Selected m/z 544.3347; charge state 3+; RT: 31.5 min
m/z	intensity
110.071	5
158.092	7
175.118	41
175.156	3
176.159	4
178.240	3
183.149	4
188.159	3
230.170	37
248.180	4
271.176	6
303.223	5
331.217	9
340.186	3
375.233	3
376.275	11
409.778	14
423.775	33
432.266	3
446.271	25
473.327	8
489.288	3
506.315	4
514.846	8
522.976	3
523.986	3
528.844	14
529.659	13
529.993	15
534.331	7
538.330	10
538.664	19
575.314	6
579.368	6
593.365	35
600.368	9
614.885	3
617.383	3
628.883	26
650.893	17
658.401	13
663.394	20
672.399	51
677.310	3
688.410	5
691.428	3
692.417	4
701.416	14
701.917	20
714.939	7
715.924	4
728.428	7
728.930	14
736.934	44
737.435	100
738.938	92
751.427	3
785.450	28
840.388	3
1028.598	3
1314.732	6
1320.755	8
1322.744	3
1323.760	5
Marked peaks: 158.092 y1-NH3 | 175.118 y1 | 230.170 intact tag | 271.176 y2-NH3 | 303.223 a1 | 331.217 b1 | 340.186 internal-PIE | 375.233 y3 | 423.775 b4^2 | 432.266 b2 | 446.271 y4 | 489.288 b3 | 528.844 b6^2 | 538.330 precursor-H2O^3 | 538.664 precursor-NH3^3 | 575.314 y5 | 593.365 b7^2 | 600.368 y9^2 | 628.883 b8^2 | 650.893 y10^2 | 663.394 b9-H2O^2 | 672.399 b9^2 | 785.450 y7
Call: [TMT6plex]-TTGK[TMT6plex]PIEASIR (0.99)
Mods: a TMT 6/10/11-plex tag on the N-terminus and a TMT 6/10/11-plex tag on K4 | Molecular formula: C66[13C]8H129N17[15N]2O21 | Mass error: +0.2 ppm | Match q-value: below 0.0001 | Protein match: Annexin (ANXA6, A0ABI7Y8N5) | Observed mass: 1629.982 Da | Order not shown by the fragments: P5-I6

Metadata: Origin (species): Felis catus. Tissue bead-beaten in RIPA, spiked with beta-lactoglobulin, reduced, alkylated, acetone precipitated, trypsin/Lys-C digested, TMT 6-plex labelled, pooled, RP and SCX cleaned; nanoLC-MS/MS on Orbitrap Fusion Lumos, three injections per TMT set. Recorded for this sample: material: kidney cortex. Proteolysis: trypsin. MS instrument: Orbitrap Fusion Lumos.